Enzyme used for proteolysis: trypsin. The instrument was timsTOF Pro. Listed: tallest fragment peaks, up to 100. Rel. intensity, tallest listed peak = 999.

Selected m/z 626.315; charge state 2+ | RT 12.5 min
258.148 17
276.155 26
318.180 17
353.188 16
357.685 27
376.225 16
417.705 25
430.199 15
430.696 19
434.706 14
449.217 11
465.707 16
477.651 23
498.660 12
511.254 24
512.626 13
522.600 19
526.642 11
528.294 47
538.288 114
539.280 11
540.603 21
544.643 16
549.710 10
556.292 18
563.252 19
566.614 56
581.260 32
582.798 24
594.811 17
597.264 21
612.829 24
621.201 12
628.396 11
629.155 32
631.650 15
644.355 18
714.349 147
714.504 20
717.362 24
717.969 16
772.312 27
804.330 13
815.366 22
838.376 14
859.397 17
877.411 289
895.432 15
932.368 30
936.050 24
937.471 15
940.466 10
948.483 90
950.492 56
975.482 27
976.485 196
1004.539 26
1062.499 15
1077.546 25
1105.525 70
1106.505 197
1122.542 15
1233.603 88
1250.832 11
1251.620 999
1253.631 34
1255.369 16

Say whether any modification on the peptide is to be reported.
No modifications to list.

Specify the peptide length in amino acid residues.
11 residues.

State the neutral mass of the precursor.
Multiplying (m/z − 1.00728) by 2 gives a neutral mass of 1250.615 Da.

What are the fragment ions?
{"258.148": "y2-H2O", "276.155": "y2", "357.685": "b7²⁺", "430.199": "b8-H2O²⁺", "430.696": "b8-NH3²⁺", "511.254": "b5-NH3", "528.294": "b5", "538.288": "y4", "582.798": "y10²⁺", "714.349": "b7", "859.397": "b8-H2O", "877.411": "b8", "937.471": "y8", "948.483": "a9", "976.485": "b9", "1105.525": "b10"}

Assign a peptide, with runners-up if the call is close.
1) SARVNADYVEK - 0.99

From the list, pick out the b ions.
b5, b7, b8, b9 and b10.